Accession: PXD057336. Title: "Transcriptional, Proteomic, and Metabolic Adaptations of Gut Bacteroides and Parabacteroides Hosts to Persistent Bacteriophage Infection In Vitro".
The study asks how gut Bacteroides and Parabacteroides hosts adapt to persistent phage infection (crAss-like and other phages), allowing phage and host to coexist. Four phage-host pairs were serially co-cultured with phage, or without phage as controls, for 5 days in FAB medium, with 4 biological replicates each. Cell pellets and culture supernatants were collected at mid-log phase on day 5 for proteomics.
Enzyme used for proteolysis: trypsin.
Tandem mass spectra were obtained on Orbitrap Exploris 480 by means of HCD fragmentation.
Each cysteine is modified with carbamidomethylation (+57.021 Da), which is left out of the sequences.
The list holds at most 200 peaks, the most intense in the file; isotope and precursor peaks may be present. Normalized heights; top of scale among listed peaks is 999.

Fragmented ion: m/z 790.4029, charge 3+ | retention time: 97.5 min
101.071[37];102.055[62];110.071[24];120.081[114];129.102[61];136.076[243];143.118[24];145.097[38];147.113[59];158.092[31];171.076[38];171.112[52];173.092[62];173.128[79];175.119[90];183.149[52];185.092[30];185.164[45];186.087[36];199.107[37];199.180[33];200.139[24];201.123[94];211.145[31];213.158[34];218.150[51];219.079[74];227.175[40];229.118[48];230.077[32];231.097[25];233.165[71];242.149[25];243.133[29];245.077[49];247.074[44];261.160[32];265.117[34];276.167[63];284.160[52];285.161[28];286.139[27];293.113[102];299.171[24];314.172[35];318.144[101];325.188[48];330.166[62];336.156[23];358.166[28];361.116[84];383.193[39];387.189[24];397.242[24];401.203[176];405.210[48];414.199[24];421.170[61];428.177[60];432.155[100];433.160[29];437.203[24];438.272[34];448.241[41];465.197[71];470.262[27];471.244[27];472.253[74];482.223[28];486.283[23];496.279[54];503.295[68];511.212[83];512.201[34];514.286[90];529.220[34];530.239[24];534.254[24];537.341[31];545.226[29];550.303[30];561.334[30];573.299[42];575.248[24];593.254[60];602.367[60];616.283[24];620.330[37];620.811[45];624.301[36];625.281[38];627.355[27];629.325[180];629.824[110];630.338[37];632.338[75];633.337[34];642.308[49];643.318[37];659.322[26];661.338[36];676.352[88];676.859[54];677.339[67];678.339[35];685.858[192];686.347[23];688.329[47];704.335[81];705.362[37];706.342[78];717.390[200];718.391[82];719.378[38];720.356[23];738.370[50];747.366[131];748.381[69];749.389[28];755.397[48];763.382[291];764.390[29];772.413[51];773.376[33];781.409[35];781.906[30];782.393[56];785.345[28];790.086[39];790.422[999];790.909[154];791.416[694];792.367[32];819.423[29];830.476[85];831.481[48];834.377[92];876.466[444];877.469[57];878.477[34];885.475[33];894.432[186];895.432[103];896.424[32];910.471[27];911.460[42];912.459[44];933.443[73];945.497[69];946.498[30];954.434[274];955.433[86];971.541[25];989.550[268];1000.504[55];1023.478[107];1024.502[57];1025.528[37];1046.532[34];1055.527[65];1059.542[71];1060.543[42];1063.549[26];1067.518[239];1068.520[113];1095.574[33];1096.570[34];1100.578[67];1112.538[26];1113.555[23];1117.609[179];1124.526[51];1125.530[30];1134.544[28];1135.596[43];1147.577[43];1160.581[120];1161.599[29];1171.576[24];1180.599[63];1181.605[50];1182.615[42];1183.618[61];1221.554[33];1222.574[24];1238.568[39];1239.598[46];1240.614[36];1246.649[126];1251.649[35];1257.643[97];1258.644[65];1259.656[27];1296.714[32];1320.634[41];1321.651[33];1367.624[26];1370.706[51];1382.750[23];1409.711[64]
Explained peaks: 175.119 = y_1 +R; 503.295 = y_4 +NTL; 602.367 = y_5 +V; 717.390 = y_6 +D; 830.476 = y_7 +I; 945.497 = y_8 +D; 1059.542 = y_9 +N; 1160.581 = y_10 +T; 1257.643 = y_11 +P; 629.325 = y_11²⁺; 529.220 = b_5; 642.308 = b_6 +L; 755.397 = b_7 +L; 1112.538 = b_10 +LDE; 158.092 = y_1-NH3; 620.330 = y_11-H2O²⁺; 620.811 = y_11-NH3²⁺; 912.459 = y_16-NH3²⁺; 511.212 = b_5-H2O; 512.201 = b_5-NH3; 624.301 = b_6-H2O; 625.281 = b_6-NH3; 738.370 = b_7-NH3; 102.055 = a_1; 231.097 = a_2; 629.824 = y_11²⁺ M+1; 643.318 = b_6 M+1; 718.391 = y_6 M+1; 831.481 = y_7 M+1; 946.498 = y_8 M+1; 1060.543 = y_9 M+1; 1258.644 = y_11 M+1; 1259.656 = y_11 M+2
Ranking:
  EEGNVLLLDEPTNDIDVNTLR | 0.99
Mods: none
Chemical formula: C100H165N27O39
Precursor mass error: +4.7 ppm
Explained intensity: 16%
Measured neutral mass: 2368.187 Da
Residues whose order the peaks leave open: E1-V5, L8-E10, N18-L20
Probable second peptide in the scan: DMNALATGLDENTEFDNLETR (3+, m/z 790.36): 247.074 = b_2; 276.167 = y_2; 361.116 = b_3; 405.210 = y_3; 432.155 = b_4; 632.338 = y_5; 747.366 = y_6; 894.432 = y_7; 1023.478 = y_8; 1124.526 = y_9; 1238.568 = y_10